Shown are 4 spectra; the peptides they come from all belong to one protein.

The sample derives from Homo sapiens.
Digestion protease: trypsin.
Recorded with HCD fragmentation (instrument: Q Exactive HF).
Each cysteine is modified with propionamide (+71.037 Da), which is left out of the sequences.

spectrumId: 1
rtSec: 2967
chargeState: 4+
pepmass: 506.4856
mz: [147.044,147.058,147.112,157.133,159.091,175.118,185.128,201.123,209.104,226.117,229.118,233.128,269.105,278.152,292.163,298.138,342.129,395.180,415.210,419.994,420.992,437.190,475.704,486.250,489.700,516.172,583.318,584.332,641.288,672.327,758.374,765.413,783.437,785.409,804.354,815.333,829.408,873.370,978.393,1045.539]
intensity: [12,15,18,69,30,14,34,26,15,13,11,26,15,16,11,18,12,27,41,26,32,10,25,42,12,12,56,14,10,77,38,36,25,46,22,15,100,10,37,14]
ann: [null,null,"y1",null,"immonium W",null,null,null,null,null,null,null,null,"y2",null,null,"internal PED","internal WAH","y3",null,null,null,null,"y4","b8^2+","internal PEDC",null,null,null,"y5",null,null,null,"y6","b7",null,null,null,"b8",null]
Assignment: YGNKPEDCPYLWAHMK (99%)

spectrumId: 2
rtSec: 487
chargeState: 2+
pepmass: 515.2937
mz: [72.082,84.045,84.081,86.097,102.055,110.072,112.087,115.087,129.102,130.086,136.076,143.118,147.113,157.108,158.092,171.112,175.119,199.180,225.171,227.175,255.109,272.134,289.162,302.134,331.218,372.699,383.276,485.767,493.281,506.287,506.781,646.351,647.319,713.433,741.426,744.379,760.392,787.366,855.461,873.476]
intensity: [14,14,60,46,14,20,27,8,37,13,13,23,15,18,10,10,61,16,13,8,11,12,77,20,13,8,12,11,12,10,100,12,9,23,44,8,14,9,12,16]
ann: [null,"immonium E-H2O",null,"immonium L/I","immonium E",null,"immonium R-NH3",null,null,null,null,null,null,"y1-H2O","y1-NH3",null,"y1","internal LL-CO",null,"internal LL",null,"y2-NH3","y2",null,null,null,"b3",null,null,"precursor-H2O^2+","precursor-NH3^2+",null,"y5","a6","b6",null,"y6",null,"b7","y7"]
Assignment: RLLTQENR (99%)

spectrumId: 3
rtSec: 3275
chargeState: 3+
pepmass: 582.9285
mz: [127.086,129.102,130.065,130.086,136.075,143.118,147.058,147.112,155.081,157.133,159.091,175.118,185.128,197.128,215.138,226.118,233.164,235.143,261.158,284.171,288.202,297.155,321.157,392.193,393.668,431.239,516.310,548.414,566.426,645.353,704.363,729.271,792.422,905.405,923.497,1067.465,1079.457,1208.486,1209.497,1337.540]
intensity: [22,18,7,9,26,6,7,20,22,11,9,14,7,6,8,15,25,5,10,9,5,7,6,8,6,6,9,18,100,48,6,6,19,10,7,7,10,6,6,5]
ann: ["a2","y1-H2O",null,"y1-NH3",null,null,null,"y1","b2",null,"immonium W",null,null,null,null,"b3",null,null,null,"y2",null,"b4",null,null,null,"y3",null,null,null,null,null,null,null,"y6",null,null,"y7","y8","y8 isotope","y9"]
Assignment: GPAAIEECCNWFHK (99%)

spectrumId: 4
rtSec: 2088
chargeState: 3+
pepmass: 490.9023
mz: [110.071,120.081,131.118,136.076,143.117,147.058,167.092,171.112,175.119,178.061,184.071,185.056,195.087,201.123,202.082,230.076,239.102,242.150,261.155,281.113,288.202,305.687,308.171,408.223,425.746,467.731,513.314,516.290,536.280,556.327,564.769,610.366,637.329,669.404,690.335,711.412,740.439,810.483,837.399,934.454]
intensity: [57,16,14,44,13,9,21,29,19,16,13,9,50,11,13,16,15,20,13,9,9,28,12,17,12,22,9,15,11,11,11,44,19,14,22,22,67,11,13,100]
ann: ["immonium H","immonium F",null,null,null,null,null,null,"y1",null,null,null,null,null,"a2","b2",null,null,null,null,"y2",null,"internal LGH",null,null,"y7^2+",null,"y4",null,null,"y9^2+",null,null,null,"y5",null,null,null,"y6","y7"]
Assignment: NDLGHPFCNNLR (99%)

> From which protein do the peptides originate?
Glycogen debranching enzyme (AGL, P35573).